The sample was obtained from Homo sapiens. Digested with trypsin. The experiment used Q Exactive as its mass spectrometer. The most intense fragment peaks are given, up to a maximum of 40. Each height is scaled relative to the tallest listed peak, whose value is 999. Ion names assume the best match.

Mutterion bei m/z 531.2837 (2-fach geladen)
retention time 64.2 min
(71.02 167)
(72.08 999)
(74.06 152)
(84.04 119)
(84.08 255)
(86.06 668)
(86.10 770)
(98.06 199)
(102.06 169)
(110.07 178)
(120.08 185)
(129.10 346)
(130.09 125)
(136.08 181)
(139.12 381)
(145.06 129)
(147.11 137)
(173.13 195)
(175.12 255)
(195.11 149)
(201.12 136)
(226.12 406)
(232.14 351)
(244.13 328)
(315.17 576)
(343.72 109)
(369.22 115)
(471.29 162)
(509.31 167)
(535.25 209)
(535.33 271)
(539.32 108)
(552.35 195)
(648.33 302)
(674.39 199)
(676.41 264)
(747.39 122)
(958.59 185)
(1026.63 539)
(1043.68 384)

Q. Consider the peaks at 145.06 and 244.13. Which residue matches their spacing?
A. Observed 99.07, residue mass 99.07, matched to valine (V).

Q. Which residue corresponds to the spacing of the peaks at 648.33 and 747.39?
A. With a residue mass of 99.07, valine (V) matches the gap of 99.06.

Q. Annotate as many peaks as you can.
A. immonium V at 72.08 | immonium T at 74.06 | immonium L/I at 86.10 | b1 at 145.06 | y1 at 175.12 | b2-H2O at 226.12 | y2 at 232.14 | b2 at 244.13 | b3 at 315.17 | b5-H2O at 509.31 | y5 at 535.25 | y6 at 648.33 | y7 at 747.39

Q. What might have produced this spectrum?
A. [+43.0058]-TVAVITSDGR
Conf.: 90%

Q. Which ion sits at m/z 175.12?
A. At m/z 175.12 the ion is y1, which denotes the last residue (R), charge 1+.

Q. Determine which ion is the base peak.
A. m/z 72.08 corresponds to immonium V, i.e. the immonium ion of valine.

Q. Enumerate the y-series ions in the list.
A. y1, y2, y5, y6 and y7.

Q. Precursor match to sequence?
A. Against the calculated m/z of 531.2829, the error is +1.5 ppm.